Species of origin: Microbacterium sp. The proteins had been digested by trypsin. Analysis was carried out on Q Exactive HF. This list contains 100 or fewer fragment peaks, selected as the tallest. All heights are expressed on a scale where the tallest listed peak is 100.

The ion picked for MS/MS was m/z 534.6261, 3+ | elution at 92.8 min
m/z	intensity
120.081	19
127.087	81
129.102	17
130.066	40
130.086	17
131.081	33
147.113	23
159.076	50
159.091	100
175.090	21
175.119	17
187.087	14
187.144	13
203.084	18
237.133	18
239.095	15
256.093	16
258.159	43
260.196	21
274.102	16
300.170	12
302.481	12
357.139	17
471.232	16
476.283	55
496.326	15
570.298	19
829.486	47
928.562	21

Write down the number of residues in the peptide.
The peptide has 14 residues.

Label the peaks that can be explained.
147.113 y1, 260.196 y2, 496.326 y4, 829.486 y7, 928.562 y8, 159.076 b2, 274.102 b3, 129.102 y1-H2O, 130.086 y1-NH3, 256.093 b3-H2O, 357.139 b4-H2O, 131.081 a2, 237.133 int(VH), 300.170 int(IW), 471.232 int(SFVH), 120.081 imm F, 159.091 imm W

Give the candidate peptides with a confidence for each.
TGDTIWVSFVHVLK (0.99)

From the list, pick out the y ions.
y1, y2, y4, y7 and y8.